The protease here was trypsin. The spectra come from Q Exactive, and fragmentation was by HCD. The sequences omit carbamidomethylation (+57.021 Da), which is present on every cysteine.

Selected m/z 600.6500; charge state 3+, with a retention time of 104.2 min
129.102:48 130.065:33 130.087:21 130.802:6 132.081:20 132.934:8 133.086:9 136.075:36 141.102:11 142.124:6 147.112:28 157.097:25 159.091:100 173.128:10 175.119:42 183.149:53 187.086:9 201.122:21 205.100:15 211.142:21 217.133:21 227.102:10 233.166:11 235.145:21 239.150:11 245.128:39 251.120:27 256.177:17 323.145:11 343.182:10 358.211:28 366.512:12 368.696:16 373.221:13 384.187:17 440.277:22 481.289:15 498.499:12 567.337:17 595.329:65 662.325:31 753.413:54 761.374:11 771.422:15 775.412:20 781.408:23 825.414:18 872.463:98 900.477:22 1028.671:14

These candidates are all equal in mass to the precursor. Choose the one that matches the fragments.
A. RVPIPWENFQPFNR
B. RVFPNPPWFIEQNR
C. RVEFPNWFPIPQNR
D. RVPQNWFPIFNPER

Answer: D

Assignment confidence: very high
Labelled peaks: 159.091 is immonium W | 872.463 is y7 | 595.329 is b5 | 753.413 is a6 | 175.119 is y1 | 662.325 is y5 | 358.211 is internal FPI | 781.408 is b6 | 775.412 is y6 | 384.187 is y3-NH3 | 256.177 is b2 | 567.337 is a5 | 481.289 is b4 | 239.150 is b2-NH3